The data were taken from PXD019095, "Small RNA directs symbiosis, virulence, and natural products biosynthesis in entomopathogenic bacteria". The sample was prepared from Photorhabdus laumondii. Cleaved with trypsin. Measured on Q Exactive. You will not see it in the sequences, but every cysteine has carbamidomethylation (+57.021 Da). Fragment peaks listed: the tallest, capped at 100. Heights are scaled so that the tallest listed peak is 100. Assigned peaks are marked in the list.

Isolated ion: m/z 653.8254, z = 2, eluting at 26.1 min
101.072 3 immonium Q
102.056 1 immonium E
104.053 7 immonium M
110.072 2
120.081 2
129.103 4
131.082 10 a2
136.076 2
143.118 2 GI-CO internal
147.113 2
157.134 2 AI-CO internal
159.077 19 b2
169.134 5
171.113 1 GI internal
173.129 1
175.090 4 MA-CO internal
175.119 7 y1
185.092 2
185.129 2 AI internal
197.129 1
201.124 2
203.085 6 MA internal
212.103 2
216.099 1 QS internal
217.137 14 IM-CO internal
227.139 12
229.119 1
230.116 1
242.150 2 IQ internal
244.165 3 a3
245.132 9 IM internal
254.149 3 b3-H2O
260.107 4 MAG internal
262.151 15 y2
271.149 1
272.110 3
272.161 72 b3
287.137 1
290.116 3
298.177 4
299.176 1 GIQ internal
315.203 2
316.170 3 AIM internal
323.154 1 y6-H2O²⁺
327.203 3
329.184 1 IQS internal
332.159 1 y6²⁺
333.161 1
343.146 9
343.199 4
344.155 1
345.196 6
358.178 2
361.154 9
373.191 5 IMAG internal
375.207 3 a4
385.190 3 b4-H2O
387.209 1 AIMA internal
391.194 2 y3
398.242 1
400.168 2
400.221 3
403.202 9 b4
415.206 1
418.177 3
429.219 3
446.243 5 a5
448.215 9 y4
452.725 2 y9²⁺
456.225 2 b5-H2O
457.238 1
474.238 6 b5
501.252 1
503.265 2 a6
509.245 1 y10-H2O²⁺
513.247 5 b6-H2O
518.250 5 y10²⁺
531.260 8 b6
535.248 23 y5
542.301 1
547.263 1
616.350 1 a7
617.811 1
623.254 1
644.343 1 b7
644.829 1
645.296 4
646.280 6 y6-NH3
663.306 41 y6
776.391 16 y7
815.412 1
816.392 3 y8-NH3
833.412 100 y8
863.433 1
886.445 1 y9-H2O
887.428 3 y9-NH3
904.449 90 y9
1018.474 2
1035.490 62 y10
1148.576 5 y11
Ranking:
1. SAIMAGIQSGESR - 99%
Elemental formula: C52H91N17O20S
Mass error: +1.2 ppm
Protein match: Antitoxin ParD (GPY51_15620, A0A6L9JN51)
Residues: 52-64
Order not shown by the fragments: S1-A2